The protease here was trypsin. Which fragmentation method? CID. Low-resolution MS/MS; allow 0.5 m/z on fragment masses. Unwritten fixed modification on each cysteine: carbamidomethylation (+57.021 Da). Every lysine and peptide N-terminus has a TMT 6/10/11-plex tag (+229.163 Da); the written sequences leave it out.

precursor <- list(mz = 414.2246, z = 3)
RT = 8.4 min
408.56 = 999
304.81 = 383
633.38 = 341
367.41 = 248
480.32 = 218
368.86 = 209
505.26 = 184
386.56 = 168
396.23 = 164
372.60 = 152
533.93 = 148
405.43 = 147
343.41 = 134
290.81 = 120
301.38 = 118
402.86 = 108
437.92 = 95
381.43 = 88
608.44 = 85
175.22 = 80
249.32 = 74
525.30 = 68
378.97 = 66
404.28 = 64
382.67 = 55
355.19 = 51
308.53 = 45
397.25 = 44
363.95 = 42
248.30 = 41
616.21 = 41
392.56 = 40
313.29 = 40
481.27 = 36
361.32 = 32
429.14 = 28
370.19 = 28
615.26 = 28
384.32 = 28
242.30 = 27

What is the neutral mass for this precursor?
The value is 1239.652 Da, the product of (m/z − 1.00728) and 3.

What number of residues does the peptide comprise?
Its length is 8 residues.

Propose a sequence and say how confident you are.
HIQQTNDR
Match probability: 99%

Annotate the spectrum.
{"175.22": "y1 +R", "404.28": "y3 +ND", "505.26": "y4 +T", "633.38": "y5 +Q", "381.43": "y6²⁺ +Q", "437.92": "y7²⁺ +I", "367.41": "b1 +H", "480.32": "b2 +I", "608.44": "b3 +Q", "304.81": "b3²⁺", "368.86": "b4²⁺ +Q", "533.93": "b7²⁺ +TND", "408.56": "precursor-H2O³⁺", "481.27": "b2 M+1"}